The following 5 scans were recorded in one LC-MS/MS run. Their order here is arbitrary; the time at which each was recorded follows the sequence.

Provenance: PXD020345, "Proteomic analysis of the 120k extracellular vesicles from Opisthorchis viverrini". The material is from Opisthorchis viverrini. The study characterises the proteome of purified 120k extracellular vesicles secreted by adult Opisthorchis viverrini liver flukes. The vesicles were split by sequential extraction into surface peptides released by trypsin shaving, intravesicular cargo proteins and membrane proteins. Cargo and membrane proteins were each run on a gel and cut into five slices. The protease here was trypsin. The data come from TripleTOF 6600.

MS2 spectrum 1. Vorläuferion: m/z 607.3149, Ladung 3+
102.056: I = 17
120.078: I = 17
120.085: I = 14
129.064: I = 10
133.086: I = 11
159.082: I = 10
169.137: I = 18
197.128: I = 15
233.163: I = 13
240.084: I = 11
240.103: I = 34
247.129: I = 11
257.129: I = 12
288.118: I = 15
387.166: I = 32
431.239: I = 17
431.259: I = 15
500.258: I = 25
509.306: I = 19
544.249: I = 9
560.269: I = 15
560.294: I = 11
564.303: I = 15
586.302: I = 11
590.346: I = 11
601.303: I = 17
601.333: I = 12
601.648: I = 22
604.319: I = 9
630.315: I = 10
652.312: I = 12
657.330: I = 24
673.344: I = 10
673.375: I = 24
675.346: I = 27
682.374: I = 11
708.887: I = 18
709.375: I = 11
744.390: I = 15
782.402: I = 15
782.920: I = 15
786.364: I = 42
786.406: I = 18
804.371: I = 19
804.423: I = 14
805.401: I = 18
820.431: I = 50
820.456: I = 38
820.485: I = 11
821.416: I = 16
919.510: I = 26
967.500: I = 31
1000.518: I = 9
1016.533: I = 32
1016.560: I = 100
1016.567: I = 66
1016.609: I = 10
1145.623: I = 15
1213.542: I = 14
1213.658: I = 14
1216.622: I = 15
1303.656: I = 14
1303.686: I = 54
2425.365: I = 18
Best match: QQFLSAEPVFIEHFK
Estimated probability: 0.99
Ions assigned: y8+ (1016.56), y6+ (820.43), b7-H2O+ (786.36), b3-NH3+ (387.17), b6+ (675.35), y7+ (919.51), b4-NH3+ (500.26), b6-H2O+ (657.33), y5+ (673.38), precursor-NH3+++ (601.65), y12++ (708.89), y3+ (431.24), precursor-H2O+++ (601.30), Imm-E (102.06), Imm-F (120.08), internal-SAE (288.12), y9-H2O++ (564.30), y10+ (1216.62), internal-PV (197.13), y13++ (782.40), y11+ (1303.66), b2+ (257.13), y4+ (560.29), b5-H2O+ (586.30), b5+ (604.32), b9+ (1000.52)
Eluted at 34.6 min

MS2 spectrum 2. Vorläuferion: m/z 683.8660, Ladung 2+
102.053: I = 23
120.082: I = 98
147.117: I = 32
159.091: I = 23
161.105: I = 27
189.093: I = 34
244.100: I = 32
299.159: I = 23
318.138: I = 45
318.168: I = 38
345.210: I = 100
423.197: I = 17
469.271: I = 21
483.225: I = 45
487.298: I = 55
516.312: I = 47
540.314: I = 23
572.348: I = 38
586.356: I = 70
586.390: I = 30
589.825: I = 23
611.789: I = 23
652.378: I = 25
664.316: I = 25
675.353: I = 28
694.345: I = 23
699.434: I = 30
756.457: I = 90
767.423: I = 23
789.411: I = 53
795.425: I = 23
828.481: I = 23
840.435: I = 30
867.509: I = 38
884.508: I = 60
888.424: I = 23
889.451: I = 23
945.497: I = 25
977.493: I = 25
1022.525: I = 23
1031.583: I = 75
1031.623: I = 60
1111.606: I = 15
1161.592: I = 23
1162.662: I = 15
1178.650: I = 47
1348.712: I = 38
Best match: TSFFQALNIPTK
Estimated probability: 0.99
Ions assigned: y3+ (345.21), Imm-F (120.08), y7+ (756.46), y9+ (1031.58), y8+ (884.51), y10+ (1178.65), b3-H2O+ (318.14), b4+ (483.23), y5+ (572.35), precursor-NH3++ (675.35), b6-H2O+ (664.32), y10++ (589.83), b9+ (1022.53)
Eluted at 35.5 min

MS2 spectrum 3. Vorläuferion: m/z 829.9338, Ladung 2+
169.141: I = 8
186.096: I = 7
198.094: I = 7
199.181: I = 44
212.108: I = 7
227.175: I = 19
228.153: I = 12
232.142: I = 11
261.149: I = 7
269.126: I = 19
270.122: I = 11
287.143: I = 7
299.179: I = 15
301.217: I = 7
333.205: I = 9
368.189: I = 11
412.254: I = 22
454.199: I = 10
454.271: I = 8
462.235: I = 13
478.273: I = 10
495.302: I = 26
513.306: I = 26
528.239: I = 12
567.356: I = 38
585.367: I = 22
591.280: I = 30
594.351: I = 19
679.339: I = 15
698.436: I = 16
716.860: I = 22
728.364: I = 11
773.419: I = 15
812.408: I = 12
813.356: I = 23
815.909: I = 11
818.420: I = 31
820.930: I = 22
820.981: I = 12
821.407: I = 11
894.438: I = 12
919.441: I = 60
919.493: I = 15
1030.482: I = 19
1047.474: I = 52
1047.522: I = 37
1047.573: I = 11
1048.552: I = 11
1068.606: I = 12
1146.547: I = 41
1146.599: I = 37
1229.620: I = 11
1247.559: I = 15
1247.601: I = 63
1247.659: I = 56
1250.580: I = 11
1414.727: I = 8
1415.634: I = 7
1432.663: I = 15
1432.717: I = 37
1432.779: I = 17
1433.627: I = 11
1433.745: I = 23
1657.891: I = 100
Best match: ILGQTVQTNLEETGR
Estimated probability: 0.99
Ions assigned: y11+ (1247.60), y8+ (919.44), a2+ (199.18), y9+ (1047.52), y10+ (1146.60), y13+ (1432.72), y7+ (818.42), y5+ (591.28), b5-H2O+ (495.30), b5+ (513.31), b4+ (412.25), y13++ (716.86), precursor-H2O++ (820.93), b2+ (227.18), y9-NH3+ (1030.48), b6-H2O+ (594.35), y12-H2O++ (679.34), y4+ (462.24), b10+ (1068.61), y2+ (232.14), y11-H2O+ (1229.62), y13-H2O+ (1414.73)
Eluted at 24.9 min

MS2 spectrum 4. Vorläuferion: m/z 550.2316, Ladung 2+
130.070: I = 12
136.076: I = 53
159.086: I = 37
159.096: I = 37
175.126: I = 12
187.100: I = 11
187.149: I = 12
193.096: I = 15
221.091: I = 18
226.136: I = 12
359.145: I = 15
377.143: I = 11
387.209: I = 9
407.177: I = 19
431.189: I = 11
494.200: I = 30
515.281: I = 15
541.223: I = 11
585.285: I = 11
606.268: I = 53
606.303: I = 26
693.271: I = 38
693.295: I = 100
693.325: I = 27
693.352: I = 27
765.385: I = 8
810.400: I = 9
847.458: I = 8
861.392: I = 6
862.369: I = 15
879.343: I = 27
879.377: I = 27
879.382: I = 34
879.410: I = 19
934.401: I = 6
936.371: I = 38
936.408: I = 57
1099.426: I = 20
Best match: YGWSGNMER
Estimated probability: 0.98
Ions assigned: y6+ (693.30), y8+ (936.41), Imm-Y (136.08), y5+ (606.27), b4+ (494.20), y7+ (879.38), b3+ (407.18), b2+ (221.09), a2+ (193.10), y7-H2O++ (431.19), precursor-H2O++ (541.22)
Eluted at 21.9 min

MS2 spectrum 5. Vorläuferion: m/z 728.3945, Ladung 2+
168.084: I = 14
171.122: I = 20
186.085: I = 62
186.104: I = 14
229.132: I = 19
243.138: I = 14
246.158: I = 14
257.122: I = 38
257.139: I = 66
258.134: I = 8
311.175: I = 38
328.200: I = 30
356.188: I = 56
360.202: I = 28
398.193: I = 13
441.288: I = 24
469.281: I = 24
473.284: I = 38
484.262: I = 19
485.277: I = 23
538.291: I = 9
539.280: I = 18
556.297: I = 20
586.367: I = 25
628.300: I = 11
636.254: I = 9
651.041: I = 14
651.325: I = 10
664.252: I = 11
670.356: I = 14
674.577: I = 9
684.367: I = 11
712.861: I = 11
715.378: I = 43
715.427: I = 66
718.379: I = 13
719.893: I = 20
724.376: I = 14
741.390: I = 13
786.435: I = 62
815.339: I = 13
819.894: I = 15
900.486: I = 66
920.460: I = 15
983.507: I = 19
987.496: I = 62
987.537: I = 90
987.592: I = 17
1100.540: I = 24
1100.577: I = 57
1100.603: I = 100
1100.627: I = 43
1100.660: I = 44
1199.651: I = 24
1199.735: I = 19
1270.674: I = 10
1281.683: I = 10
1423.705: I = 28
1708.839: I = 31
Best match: ANAVLSNAELLNAR
Estimated probability: 0.99
Ions assigned: y10+ (1100.60), y9+ (987.54), y8+ (900.49), b2+ (186.09), y7+ (786.44), b4+ (356.19), y4+ (473.28), b3+ (257.12), a4+ (328.20), y3+ (360.20), y5+ (586.37), y11+ (1199.65), b5+ (469.28), precursor-NH3++ (719.89), b10+ (983.51), a3+ (229.13), b6-NH3+ (539.28), y2+ (246.16), b7+ (670.36), b8-NH3+ (724.38), b8+ (741.39), y13-NH3++ (684.37), b13+ (1281.68), b6-H2O+ (538.29)
Eluted at 28.1 min